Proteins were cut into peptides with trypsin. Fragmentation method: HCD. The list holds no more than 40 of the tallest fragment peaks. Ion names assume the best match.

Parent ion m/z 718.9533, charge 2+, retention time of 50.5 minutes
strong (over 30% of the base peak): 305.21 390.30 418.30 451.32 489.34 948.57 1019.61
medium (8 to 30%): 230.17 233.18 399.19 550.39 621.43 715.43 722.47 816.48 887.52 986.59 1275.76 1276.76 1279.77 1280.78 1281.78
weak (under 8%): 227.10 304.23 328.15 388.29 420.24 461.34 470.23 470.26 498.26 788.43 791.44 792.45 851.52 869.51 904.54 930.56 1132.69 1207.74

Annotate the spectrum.
451.32 -> y1+, 550.39 -> y2+, 621.43 -> y3+, 722.47 -> y4+, 851.52 -> y5+, 948.57 -> y6+, 1019.61 -> y7+, 418.30 -> b1+, 489.34 -> b2+, 715.43 -> b4+, 816.48 -> b5+, 887.52 -> b6+, 986.59 -> b7+, 930.56 -> y6-H2O+, 869.51 -> b6-H2O+, 390.30 -> a1+, 461.34 -> a2+, 227.10 -> int PE, 328.15 -> int PET, 399.19 -> int APET, 498.26 -> int PETAV, 305.21 -> tag ion

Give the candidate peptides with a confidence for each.
(+304.21)-IAPETAVK(+304.21) (0.99)

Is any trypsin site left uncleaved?
None were missed.

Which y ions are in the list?
y1, y2, y3, y4, y5, y6 and y7.

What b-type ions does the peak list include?
b1, b2, b4, b5, b6 and b7.